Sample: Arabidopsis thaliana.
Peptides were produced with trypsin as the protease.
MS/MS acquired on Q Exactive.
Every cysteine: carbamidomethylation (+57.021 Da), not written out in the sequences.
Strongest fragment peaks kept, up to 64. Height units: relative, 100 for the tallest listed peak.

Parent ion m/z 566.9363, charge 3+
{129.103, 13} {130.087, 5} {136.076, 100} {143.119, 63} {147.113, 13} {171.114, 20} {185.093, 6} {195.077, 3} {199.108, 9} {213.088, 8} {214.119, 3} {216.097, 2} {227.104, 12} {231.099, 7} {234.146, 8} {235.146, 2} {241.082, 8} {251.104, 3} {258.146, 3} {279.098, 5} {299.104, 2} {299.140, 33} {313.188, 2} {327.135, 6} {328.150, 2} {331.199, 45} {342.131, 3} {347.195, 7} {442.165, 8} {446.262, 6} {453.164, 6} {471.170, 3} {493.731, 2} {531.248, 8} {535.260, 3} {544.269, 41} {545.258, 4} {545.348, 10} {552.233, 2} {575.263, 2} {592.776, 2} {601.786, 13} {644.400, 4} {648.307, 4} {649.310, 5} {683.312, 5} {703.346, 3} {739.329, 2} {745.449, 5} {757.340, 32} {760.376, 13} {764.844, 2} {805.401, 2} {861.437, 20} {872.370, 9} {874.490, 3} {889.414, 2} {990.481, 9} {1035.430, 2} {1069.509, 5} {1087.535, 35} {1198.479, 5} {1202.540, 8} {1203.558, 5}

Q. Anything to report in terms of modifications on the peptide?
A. Modifications to report: none.

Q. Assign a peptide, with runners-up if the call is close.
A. AVYYDPETGKEDPSK
Probability: 0.99

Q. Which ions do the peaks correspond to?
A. 147.113: y(1) +K; 234.146: y(2) +S; 331.199: y(3) +P; 575.263: y(5) +ED; 760.376: y(7) +GK; 861.437: y(8) +T; 990.481: y(9) +E; 1087.535: y(10) +P; 544.269: y(10)^2+; 1202.540: y(11) +D; 601.786: y(11)^2+; 683.312: y(12)^2+ +Y; 764.844: y(13)^2+ +Y; 171.114: b(2) +AV; 129.103: y(1)-H2O; 130.087: y(1)-NH3; 313.188: y(3)-H2O; 1069.509: y(10)-H2O; 535.260: y(10)-H2O^2+; 592.776: y(11)-H2O^2+; 143.119: a(2); 185.093: int. PS; 199.108: int. PE-CO; 213.088: int. DP; 227.104: int. PE; 231.099: int. ET; 251.104: int. YD-CO; 258.146: int. KE; 279.098: int. YD; 299.140: int. YY-CO; 327.135: int. YY; 328.150: int. PET; 342.131: int. DPE; 442.165: int. YYD; 136.076: imm. Y